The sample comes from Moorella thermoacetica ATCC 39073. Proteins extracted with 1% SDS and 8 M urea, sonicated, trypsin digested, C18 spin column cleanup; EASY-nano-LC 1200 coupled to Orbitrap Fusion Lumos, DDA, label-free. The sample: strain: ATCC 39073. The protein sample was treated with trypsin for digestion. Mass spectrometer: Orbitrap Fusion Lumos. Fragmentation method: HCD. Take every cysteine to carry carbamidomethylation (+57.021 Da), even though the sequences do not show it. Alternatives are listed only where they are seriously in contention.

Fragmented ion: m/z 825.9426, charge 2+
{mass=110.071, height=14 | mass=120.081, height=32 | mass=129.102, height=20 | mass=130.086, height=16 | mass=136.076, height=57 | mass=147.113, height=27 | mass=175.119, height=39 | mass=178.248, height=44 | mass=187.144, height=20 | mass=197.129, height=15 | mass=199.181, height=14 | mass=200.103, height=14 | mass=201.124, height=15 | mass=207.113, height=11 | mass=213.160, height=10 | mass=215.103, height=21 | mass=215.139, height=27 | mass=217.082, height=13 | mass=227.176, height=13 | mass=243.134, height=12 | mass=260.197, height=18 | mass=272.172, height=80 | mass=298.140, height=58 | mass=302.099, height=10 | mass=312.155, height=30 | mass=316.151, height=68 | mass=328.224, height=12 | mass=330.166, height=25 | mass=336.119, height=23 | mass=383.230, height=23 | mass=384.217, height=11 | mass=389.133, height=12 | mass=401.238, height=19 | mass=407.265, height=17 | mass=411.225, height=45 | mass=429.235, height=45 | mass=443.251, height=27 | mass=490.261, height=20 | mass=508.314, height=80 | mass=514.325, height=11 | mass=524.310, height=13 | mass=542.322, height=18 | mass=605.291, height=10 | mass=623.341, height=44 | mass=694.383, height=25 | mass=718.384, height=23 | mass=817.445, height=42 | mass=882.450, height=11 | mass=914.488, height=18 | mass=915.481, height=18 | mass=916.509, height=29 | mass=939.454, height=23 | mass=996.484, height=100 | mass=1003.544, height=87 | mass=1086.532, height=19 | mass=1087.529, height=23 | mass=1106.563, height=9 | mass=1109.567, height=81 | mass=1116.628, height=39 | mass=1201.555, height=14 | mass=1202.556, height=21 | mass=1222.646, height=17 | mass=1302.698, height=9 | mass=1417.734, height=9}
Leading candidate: VDTLIIGGGMAN[Deamidated]TFLK
Estimated probability: 99%
Formula: C74H123N17O23S; Calculated mass: 1649.8698 Da; Mass error: +0.5 ppm; Matched intensity: 56%; Measured neutral mass: 1649.871 Da; Residues whose order the peaks leave open: V1-D2, G8-M10
Ions assigned: y10 = 996.484 | y11 = 1109.567 | y4 = 508.314 | b3 = 316.151 | b3-H2O = 298.140 | b4-H2O = 411.225 | b4 = 429.235 | y5 = 623.341 | immonium F = 120.081 | int(DTL-H2O) = 312.155 | int(TL) = 215.139 | int(DTLI) = 443.251 | y1 = 147.113 | int(DTL) = 330.166 | y6 = 694.383 | y9 = 939.454 | b2 = 215.103 | y1-H2O = 129.102 | int(TL-CO) = 187.144 | a4 = 401.238 | b5 = 542.322 | y2 = 260.197 | y3 = 407.265 | y12 = 1222.646 | y1-NH3 = 130.086 | int(TL-H2O) = 197.129 | int(LI-CO) = 199.181 | b5-H2O = 524.310 | int(DT) = 217.082 | int(LI) = 227.176 | int(TLI) = 328.224 | a5 = 514.325